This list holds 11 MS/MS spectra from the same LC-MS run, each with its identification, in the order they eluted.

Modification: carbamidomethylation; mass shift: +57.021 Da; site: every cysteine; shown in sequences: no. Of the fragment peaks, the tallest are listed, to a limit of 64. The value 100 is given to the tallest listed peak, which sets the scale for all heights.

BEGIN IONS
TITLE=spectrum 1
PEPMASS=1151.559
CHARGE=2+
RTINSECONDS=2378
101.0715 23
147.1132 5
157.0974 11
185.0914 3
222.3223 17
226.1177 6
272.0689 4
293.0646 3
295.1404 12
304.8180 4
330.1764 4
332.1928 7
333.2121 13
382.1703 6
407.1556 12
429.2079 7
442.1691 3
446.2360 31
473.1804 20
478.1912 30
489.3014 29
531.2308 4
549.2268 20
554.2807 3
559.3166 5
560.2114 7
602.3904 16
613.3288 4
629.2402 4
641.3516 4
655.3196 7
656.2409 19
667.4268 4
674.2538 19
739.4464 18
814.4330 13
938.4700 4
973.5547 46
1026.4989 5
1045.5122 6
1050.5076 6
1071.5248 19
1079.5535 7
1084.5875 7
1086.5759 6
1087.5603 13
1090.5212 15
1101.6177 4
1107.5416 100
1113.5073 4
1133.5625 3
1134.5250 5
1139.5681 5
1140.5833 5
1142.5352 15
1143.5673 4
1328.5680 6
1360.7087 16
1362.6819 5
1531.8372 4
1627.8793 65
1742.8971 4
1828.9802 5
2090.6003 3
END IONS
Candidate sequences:
1) SPQCSNPGLCVQPHHIGVSVK as its M+1 isotope (0.90)
Bond coverage: 13 of 20
Observed mass: 2301.103 Da (M+1 peak)
Stretches of unproven order: Q3-C4, P7-L9, C10-V11, P13-H14, G17-V18, S19-V20
Marked peaks: y1 at 147.1132 | y3 at 333.2121 | y5 at 489.3014 | y6 at 602.3904 | y7 at 739.4464 | y9 at 973.5547 | y10 at 1101.6177 | y12 at 1360.7087 | y15 at 1627.8793 | y15 2+ at 814.4330 | y20 2+ at 1107.5416 | b2 at 185.0914 | b4 at 473.1804 | b5 at 560.2114 | b6 at 674.2538 | b12 at 1328.5680 | y10-NH3 at 1084.5875 | y19-NH3 2+ at 1050.5076 | b3-H2O at 295.1404 | b6-H2O at 656.2409 | a2 at 157.0974 | precursor-NH3 2+ at 1142.5352 | internal PQ at 226.1177 | internal PHHIGV at 641.3516 | internal PGLCVQ at 655.3196 | imm. Q at 101.0715

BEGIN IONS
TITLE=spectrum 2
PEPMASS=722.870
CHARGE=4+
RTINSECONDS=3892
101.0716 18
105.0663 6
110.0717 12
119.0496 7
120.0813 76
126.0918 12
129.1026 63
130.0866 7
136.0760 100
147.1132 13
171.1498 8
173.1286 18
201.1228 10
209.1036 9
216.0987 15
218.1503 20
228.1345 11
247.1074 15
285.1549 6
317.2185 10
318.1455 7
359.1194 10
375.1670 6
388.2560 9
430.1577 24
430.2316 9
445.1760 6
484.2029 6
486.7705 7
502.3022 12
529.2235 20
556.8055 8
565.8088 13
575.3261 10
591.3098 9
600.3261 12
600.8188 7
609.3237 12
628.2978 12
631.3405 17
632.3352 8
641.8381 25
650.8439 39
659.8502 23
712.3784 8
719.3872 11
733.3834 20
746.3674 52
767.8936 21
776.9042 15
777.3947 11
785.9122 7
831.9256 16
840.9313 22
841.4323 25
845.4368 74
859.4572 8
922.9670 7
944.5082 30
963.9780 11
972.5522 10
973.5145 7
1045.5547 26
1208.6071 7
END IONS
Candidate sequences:
1) [Acetyl]-GKPIHHFLGTSTFSQYTVVDENAVAK (0.99)
Bond coverage: 20 of 25
Observed mass: 2887.451 Da
Stretches of unproven order: G1-K2, P3-H5, H6-F7, G9-T10
Marked peaks: y1 at 147.1132 | y2 at 218.1503 | y3 at 317.2185 | y4 at 388.2560 | y5 at 502.3022 | y6 at 631.3405 | y7 at 746.3674 | y8 at 845.4368 | y9 at 944.5082 | y10 at 1045.5547 | y11 at 1208.6071 | b2 at 228.1345 | b5 at 575.3261 | b7 at 859.4572 | b7 2+ at 430.2316 | b8 at 972.5522 | b8 2+ at 486.7705 | b10 2+ at 565.8088 | b11 2+ at 609.3237 | b12 2+ at 659.8502 | b13 2+ at 733.3834 | b14 2+ at 776.9042 | b15 2+ at 840.9313 | y1-H2O at 129.1026 | y1-NH3 at 130.0866 | y2-NH3 at 201.1228 | b10-H2O 2+ at 556.8055 | b11-H2O 2+ at 600.3261 | b11-NH3 2+ at 600.8188 | b12-H2O 2+ at 650.8439 | b14-H2O 2+ at 767.8936 | b15-H2O 2+ at 831.9256 | b17-H2O 2+ at 963.9780 | internal SQ at 216.0987 | internal NAV at 285.1549 | internal DEN at 359.1194 | internal DENA at 430.1577 | internal PIHHF at 632.3352 | imm. Q at 101.0716 | imm. H at 110.0717 | imm. F at 120.0813 | imm. Y at 136.0760 | b15 2+ isotope at 841.4323

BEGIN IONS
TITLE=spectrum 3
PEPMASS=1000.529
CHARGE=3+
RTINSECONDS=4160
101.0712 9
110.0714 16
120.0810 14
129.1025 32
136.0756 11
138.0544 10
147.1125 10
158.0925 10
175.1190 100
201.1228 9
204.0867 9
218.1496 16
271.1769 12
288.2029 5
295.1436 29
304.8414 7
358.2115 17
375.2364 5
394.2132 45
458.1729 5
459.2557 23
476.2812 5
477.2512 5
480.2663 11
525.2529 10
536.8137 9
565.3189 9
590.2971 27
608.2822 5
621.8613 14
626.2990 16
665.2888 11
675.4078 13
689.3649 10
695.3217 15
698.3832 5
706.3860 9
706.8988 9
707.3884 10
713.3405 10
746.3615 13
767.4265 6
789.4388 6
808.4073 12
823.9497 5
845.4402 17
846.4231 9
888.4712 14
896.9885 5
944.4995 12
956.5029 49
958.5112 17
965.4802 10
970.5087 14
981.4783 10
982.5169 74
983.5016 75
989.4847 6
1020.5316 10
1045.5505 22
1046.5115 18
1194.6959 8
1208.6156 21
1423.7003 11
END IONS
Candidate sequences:
1) [Acetyl]-RKPIHHFLGISTFSQYTVVDENAVAK (0.90)
Bond coverage: 8 of 25
Observed mass: 2998.565 Da
Stretches of unproven order: R1-F13, S14-Q15, D20-V24
Marked peaks: y1 at 147.1125 | y2 at 218.1496 | y7 at 746.3615 | y8 at 845.4402 | y9 at 944.4995 | y10 at 1045.5505 | y11 at 1208.6156 | y13 at 1423.7003 | y1-H2O at 129.1025 | y2-NH3 at 201.1228 | b12-NH3 2+ at 706.8988 | b14-NH3 2+ at 823.9497 | imm. Q at 101.0712 | imm. H at 110.0714 | imm. F at 120.0810 | imm. Y at 136.0756

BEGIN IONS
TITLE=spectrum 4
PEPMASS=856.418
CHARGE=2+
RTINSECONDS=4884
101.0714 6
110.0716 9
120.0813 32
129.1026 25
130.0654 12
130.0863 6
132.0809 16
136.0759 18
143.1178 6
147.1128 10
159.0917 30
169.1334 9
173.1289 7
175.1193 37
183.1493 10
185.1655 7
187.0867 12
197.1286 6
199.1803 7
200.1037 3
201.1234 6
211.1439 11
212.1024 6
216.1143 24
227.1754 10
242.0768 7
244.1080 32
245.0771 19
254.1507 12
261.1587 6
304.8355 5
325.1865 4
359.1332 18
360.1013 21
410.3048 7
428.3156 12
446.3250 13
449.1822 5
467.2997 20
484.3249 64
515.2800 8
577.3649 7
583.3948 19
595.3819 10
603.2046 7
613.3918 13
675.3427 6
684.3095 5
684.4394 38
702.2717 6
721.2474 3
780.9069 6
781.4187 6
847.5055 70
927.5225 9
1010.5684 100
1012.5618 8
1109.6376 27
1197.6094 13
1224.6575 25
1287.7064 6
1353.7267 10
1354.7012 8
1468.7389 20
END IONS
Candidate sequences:
1) GWDEN[Deamidated]VYYTVPLVR (0.99)
Bond coverage: 10 of 13
Observed mass: 1710.821 Da
Stretches of unproven order: G1-W2, P11-V13
Marked peaks: y1 at 175.1193 | y4 at 484.3249 | y5 at 583.3948 | y6 at 684.4394 | y7 at 847.5055 | y8 at 1010.5684 | y9 at 1109.6376 | y10 at 1224.6575 | y12 at 1468.7389 | b2 at 244.1080 | b3 at 359.1332 | b5 at 603.2046 | b6 at 702.2717 | y4-NH3 at 467.2997 | a2 at 216.1143 | internal VP-CO at 169.1334 | internal TV-CO at 173.1289 | internal PL-CO at 183.1493 | internal VP at 197.1286 | internal TV at 201.1234 | internal PL at 211.1439 | internal DE at 245.0771 | internal DEN[Deamidated] at 360.1013 | imm. Y at 136.0759 | imm. W at 159.0917

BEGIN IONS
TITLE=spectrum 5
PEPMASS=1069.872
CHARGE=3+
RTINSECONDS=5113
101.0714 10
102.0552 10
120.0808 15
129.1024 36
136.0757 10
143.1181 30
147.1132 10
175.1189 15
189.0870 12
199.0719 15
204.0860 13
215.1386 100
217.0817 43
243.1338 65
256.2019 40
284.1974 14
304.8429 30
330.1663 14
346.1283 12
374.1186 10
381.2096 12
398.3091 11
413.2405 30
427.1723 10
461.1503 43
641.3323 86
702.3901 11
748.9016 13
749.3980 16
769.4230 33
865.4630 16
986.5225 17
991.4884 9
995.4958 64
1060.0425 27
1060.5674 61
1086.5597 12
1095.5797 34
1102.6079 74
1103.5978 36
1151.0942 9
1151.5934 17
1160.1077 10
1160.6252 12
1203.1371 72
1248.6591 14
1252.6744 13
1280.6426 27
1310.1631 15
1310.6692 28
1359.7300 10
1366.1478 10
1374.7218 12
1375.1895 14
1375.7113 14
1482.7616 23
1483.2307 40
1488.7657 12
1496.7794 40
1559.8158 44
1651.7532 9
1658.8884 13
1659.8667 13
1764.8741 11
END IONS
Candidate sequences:
1) LESEEDVSQAFLEAVAEEKPHVKPYFSK as its M+1 isotope (0.85)
Bond coverage: 18 of 27
Observed mass: 3206.594 Da (M+1 peak)
Stretches of unproven order: L1-E2, S8-Q9, A10-F11, L12-E13, E18-K19, P20-V22, P24-Y25, F26-S27
Marked peaks: y1 at 147.1132 | y3 at 381.2096 | y5 at 641.3323 | y6 at 769.4230 | y9 at 1102.6079 | y11 at 1359.7300 | y12 at 1488.7657 | y13 at 1559.8158 | y14 at 1658.8884 | y15 2+ at 865.4630 | y17 2+ at 986.5225 | y19 2+ at 1095.5797 | y21 2+ at 1203.1371 | y22 2+ at 1252.6744 | y23 2+ at 1310.1631 | y24 2+ at 1374.7218 | y26 2+ at 1482.7616 | b2 at 243.1338 | b3 at 330.1663 | y1-H2O at 129.1024 | y19-H2O 2+ at 1086.5597 | y20-NH3 2+ at 1151.0942 | a2 at 215.1386 | internal ES-CO at 189.0870 | internal ES-H2O at 199.0719 | internal ES at 217.0817 | internal EED at 374.1186 | internal LEAV at 413.2405 | internal SEED at 461.1503 | imm. Q at 101.0714 | imm. E at 102.0552 | imm. F at 120.0808 | imm. Y at 136.0757 | y20-NH3 2+ isotope at 1151.5934 | y23 2+ isotope at 1310.6692

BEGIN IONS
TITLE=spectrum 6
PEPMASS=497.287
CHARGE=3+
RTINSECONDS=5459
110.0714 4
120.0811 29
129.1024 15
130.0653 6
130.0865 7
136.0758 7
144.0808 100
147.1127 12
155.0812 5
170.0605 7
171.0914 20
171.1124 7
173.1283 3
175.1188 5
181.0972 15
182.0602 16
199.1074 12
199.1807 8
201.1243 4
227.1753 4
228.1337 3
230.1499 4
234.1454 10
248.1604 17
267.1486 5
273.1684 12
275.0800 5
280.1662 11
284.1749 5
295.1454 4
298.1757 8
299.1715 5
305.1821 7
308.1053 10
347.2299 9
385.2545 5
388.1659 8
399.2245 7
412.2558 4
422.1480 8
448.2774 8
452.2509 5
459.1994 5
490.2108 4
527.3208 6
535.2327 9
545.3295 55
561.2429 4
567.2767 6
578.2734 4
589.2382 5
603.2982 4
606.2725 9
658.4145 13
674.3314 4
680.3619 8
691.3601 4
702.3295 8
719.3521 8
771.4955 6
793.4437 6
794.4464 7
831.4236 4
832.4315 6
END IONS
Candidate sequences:
1) FCNLALLLPTVTK (0.99)
Bond coverage: 11 of 12
Observed mass: 1488.839 Da
Stretches of unproven order: F1-C2
Marked peaks: y1 at 147.1127 | y2 at 248.1604 | y3 at 347.2299 | y4 at 448.2774 | y5 at 545.3295 | y5 2+ at 273.1684 | y6 at 658.4145 | y7 at 771.4955 | b2 at 308.1053 | b3 at 422.1480 | b4 at 535.2327 | b5 at 606.2725 | b6 at 719.3521 | b7 at 832.4315 | y1-H2O at 129.1024 | y1-NH3 at 130.0865 | y2-H2O at 230.1499 | y5-H2O at 527.3208 | b5-NH3 at 589.2382 | b6-NH3 at 702.3295 | a5 at 578.2734 | a6 at 691.3601 | internal PTV-H2O at 280.1662 | internal PTV at 298.1757 | internal NLA at 299.1715 | internal CNL at 388.1659 | internal PTVT at 399.2245 | internal NLAL at 412.2558 | internal CNLA at 459.1994 | imm. F at 120.0811

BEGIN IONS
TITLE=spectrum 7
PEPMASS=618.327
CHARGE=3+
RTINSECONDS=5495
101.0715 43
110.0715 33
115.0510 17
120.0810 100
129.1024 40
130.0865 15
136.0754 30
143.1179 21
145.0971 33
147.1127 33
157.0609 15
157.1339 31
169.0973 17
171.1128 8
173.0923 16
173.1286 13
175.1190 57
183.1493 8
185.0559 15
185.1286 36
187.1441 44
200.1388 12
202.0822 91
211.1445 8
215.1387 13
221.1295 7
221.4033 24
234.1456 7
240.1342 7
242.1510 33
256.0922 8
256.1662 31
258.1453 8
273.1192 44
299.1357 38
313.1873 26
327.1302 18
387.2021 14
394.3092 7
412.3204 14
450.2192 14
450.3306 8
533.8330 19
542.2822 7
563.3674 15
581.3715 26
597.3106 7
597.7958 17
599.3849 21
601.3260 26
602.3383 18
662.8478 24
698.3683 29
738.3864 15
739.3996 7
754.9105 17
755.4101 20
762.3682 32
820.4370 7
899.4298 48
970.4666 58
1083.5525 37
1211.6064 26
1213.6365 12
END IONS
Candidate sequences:
1) SNAALALQLAHCWLQR as its M+1 isotope (0.90)
Bond coverage: 12 of 15
Observed mass: 1851.959 Da (M+1 peak)
Stretches of unproven order: S1-N2, W13-Q15
Marked peaks: y1 at 175.1190 | y4 at 602.3383 | y5 at 762.3682 | y6 at 899.4298 | y6 2+ at 450.2192 | y7 at 970.4666 | y8 at 1083.5525 | y8 2+ at 542.2822 | y9 at 1211.6064 | y10 2+ at 662.8478 | y11 2+ at 698.3683 | y12 2+ at 754.9105 | b2 at 202.0822 | b3 at 273.1192 | y9-NH3 2+ at 597.7958 | b2-NH3 at 185.0559 | b3-NH3 at 256.0922 | b4-NH3 at 327.1302 | internal AAL at 256.1662 | internal ALQ at 313.1873 | imm. Q at 101.0715 | imm. H at 110.0715 | y12 2+ isotope at 755.4101

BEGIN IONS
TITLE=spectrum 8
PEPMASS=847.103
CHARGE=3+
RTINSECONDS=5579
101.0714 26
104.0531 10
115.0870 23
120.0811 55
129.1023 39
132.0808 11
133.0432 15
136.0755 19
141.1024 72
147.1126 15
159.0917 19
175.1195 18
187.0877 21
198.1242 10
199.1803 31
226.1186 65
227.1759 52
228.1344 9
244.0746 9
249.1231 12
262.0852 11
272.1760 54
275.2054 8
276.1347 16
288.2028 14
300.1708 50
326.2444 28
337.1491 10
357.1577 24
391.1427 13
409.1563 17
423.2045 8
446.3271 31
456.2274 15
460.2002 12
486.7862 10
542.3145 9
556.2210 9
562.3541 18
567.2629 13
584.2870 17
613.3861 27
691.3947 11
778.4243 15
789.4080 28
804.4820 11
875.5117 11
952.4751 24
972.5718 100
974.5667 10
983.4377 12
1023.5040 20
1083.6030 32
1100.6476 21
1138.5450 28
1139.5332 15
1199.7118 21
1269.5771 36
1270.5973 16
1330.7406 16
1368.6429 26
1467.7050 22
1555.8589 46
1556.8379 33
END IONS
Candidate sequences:
1) LWCTFFQPQMVQPALESSLKK as its M+1 isotope (0.90)
Bond coverage: 13 of 20
Observed mass: 2538.287 Da (M+1 peak)
Stretches of unproven order: L1-W2, T4-Q7, P8-Q9, S17-L19
Marked peaks: y1 at 147.1126 | y2 at 275.2054 | y5 at 562.3541 | y6 at 691.3947 | y7 at 804.4820 | y8 at 875.5117 | y9 at 972.5718 | y9 2+ at 486.7862 | y10 at 1100.6476 | y11 at 1199.7118 | y12 at 1330.7406 | y14 at 1555.8589 | y14 2+ at 778.4243 | b2 at 300.1708 | b3 at 460.2002 | b7 at 983.4377 | y1-H2O at 129.1023 | y10-NH3 at 1083.6030 | y10-NH3 2+ at 542.3145 | a2 at 272.1760 | internal PQM at 357.1577 | internal CTF-H2O at 391.1427 | internal CTF at 409.1563 | internal FFQ at 423.2045 | internal PQMV at 456.2274 | internal CTFF at 556.2210 | internal PQMVQ at 584.2870 | imm. Q at 101.0714 | imm. M at 104.0531 | imm. F at 120.0811 | imm. C(cam) at 133.0432 | imm. W at 159.0917

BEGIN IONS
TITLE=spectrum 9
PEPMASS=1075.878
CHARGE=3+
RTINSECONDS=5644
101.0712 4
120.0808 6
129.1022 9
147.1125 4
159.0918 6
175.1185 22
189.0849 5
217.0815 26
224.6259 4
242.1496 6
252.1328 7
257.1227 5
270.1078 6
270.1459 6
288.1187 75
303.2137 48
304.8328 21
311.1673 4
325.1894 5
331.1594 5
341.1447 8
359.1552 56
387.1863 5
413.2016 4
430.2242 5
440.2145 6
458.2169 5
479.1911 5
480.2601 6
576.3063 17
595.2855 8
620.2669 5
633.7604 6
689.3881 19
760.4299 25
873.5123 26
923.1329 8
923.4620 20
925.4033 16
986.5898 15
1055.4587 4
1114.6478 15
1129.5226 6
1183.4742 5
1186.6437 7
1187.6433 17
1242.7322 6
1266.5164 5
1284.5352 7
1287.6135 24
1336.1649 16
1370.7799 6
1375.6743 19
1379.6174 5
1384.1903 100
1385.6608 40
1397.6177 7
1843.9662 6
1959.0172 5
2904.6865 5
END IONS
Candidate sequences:
1) SEAAVPPWVDTNDEETIQQQILALSADKR as its M+1 isotope (0.90)
Bond coverage: 14 of 28
Observed mass: 3224.612 Da (M+1 peak)
Stretches of unproven order: S1-E2, P6-I17, S25-D27
Marked peaks: y1 at 175.1185 | y2 at 303.2137 | y5 at 576.3063 | y6 at 689.3881 | y7 at 760.4299 | y8 at 873.5123 | y9 at 986.5898 | y10 at 1114.6478 | y11 at 1242.7322 | y12 at 1370.7799 | y24 2+ at 1384.1903 | b2 at 217.0815 | b3 at 288.1187 | b4 at 359.1552 | b5 at 458.2169 | y24-NH3 2+ at 1375.6743 | b3-H2O at 270.1078 | b4-H2O at 341.1447 | b5-H2O at 440.2145 | a2 at 189.0849 | a4 at 331.1594 | internal IQ at 242.1496 | internal QQ at 257.1227 | internal LSAD at 387.1863 | internal VPPW at 480.2601 | internal PPWVD at 595.2855 | imm. Q at 101.0712 | imm. W at 159.0918

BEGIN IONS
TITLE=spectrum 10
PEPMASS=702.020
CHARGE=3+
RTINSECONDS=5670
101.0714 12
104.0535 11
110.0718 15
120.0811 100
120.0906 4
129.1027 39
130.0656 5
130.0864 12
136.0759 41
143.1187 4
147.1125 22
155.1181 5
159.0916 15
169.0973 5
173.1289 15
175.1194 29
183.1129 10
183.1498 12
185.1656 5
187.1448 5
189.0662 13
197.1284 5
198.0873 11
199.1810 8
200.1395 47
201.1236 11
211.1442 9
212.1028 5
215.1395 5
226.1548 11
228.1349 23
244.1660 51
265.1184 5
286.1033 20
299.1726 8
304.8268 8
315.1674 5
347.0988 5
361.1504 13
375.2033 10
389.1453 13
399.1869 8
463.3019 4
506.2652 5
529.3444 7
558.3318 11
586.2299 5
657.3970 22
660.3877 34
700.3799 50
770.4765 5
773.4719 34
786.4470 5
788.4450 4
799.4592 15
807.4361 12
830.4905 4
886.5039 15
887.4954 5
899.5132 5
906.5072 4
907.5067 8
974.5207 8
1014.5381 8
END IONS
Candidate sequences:
1) NIFYSCGVTYEIVSNIPK (0.90)
Bond coverage: 8 of 17
Observed mass: 2103.038 Da
Stretches of unproven order: N1-I2, Y4-Y10, S14-I16
Marked peaks: y1 at 147.1125 | y2 at 244.1660 | y5 at 558.3318 | y6 at 657.3970 | y7 at 770.4765 | y8 at 899.5132 | b2 at 228.1349 | b3 at 375.2033 | y1-H2O at 129.1027 | y1-NH3 at 130.0864 | y2-H2O at 226.1548 | a2 at 200.1395 | internal SNI at 315.1674 | imm. F at 120.0811 | imm. Y at 136.0759

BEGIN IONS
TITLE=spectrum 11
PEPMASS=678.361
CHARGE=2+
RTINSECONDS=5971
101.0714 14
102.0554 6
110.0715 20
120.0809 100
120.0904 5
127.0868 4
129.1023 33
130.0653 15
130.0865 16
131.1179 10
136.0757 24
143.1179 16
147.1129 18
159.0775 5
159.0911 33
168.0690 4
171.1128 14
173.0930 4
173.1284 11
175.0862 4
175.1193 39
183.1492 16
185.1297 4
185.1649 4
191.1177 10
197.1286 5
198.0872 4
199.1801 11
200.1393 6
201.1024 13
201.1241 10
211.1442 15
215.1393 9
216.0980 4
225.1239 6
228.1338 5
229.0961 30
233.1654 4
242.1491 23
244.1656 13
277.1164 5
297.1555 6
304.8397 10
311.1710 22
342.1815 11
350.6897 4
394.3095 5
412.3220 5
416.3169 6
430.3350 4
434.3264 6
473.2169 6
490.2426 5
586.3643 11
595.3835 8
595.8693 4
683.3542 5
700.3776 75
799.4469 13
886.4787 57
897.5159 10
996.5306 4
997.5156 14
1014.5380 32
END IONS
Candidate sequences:
1) [Acetyl]-WIQSVPIWER (0.99)
Bond coverage: 7 of 9
Observed mass: 1354.707 Da
Stretches of unproven order: P6-I7, W8-E9
Marked peaks: y1 at 175.1193 | y3 at 490.2426 | y5 at 700.3776 | y5 2+ at 350.6897 | y6 at 799.4469 | y7 at 886.4787 | y8 at 1014.5380 | b1 at 229.0961 | b2 at 342.1815 | y3-NH3 at 473.2169 | y5-NH3 at 683.3542 | y8-H2O at 996.5306 | y8-NH3 at 997.5156 | a1 at 201.1024 | imm. Q at 101.0714 | imm. E at 102.0554 | imm. W at 159.0911

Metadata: Sample source (organism): Homo sapiens. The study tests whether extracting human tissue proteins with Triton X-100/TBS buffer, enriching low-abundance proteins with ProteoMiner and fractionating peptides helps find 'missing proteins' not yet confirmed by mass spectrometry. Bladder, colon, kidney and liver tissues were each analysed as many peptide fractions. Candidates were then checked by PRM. The sample: material: liver tissue; method: LC-MS/MS, Q Exactive HF. The proteins were cleaved with trypsin. Dissociation method: HCD.